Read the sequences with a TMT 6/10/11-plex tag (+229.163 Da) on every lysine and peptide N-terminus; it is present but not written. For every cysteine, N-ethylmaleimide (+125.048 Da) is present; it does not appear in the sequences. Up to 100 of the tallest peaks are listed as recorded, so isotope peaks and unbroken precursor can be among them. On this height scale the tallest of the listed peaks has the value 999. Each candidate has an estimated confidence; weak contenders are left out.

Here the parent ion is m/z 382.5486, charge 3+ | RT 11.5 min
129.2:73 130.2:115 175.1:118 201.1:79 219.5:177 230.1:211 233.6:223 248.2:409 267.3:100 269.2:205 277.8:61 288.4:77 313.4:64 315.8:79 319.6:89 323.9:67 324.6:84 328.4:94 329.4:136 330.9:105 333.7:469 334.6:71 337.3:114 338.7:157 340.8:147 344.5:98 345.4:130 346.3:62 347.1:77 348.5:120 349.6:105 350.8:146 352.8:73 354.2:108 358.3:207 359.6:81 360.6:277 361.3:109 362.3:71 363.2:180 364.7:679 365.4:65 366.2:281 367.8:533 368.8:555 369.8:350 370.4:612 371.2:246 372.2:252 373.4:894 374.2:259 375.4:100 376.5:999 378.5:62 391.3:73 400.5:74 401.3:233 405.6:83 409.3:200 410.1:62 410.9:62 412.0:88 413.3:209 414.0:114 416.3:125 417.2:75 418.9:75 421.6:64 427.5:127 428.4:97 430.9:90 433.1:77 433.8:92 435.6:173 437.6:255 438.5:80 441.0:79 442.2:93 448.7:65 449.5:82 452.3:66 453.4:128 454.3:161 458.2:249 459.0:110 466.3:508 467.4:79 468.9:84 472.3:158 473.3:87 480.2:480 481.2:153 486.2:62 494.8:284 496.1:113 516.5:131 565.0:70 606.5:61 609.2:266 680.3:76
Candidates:
* SYTVGHPR | 0.75
* VHAEAFSR | 0.10
Another sequence also explains some of the peaks.
Neutral mass: 1144.624 Da
Peak annotations for the leading candidate: 175.1 y(1); 333.7 y(6)++; 340.8 b(4)++; 376.5 p-H2O+++; 391.3 y(3)-H2O; 409.3 y(3); 452.3 a(2); 466.3 y(4); 467.4 y(4) isotope; 480.2 b(2); 481.2 b(2) isotope; 486.2 b(7)++; 680.3 b(4)

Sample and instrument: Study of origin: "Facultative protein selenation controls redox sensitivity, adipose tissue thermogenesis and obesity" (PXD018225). This one is from Mus musculus. Proteins were cut into peptides with trypsin. Measured on LTQ Orbitrap Velos (CID). Fragment m/z values are accurate only to about 0.5.